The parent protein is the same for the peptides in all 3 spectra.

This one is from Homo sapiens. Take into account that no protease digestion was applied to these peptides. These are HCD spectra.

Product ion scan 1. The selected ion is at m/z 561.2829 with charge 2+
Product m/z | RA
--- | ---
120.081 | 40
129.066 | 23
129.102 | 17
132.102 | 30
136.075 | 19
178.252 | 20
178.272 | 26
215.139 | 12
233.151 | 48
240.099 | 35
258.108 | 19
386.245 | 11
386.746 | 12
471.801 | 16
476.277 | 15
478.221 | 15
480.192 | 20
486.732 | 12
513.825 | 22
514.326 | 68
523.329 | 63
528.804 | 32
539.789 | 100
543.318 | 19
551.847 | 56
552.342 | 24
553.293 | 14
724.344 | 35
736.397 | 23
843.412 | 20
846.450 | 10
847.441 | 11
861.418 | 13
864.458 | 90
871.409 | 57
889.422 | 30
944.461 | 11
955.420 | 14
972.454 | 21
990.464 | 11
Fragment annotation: 132.102 = y1, 233.151 = y2, 736.397 = y6, 864.458 = y7, 258.108 = b2, 889.422 = b7, 990.464 = b8, 215.139 = y2-H2O, 846.450 = y7-H2O, 240.099 = b2-H2O, 724.344 = b6-H2O, 871.409 = b7-H2O, 972.454 = b8-H2O, 486.732 = b8-H2O^2, 861.418 = a7, 120.081 = F immonium
Top hit: EQQERAFTL (prob. 99%)

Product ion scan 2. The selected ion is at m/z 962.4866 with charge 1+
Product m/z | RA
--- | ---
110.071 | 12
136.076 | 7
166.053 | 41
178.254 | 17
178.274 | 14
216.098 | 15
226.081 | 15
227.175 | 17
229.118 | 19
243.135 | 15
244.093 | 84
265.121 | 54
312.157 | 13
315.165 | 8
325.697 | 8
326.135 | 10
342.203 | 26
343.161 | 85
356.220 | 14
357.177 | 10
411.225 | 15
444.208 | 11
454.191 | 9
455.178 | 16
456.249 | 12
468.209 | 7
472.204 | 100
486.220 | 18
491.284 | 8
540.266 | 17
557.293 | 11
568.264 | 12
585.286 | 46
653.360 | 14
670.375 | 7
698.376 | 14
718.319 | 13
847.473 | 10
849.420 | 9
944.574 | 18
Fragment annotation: 166.053 = y1, 265.121 = y2, 491.284 = y4, 244.093 = b2, 343.161 = b3, 472.204 = b4, 585.286 = b5, 698.376 = b6, 454.191 = b4-H2O, 455.178 = b4-NH3, 568.264 = b5-NH3, 216.098 = a2, 315.165 = a3, 444.208 = a4, 557.293 = a5, 670.375 = a6, 227.175 = int(LL), 229.118 = int(EV), 243.135 = int(EL), 342.203 = int(VEL), 356.220 = int(ELL)
Top hit: NEVELLVM[Oxidation] (prob. 99%)

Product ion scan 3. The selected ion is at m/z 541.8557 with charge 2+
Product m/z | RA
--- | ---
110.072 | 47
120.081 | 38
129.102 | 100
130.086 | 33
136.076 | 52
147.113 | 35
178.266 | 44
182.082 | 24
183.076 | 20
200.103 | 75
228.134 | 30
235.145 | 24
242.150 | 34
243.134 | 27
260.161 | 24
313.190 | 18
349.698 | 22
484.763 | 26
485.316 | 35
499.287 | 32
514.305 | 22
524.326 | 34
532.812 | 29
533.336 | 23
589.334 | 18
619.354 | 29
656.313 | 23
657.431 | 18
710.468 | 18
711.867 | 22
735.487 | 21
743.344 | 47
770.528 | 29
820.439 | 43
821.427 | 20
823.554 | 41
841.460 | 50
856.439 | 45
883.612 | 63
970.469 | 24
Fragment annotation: 260.161 = y2, 770.528 = y6, 883.612 = y7, 200.103 = b2, 313.190 = b3, 710.468 = b6, 823.554 = b7, 242.150 = y2-H2O, 243.134 = y2-NH3, 183.076 = b2-NH3
Top hit: AQLLRKIQL (prob. 99%)

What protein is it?
26S proteasome non-ATPase regulatory subunit 13 (PSMD13, Q9UNM6).

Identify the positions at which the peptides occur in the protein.
EQQERAFTL (192-200), AQLLRKIQL (266-274), NEVELLVM (305-312).

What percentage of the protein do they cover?
7% (26 of 376 residues).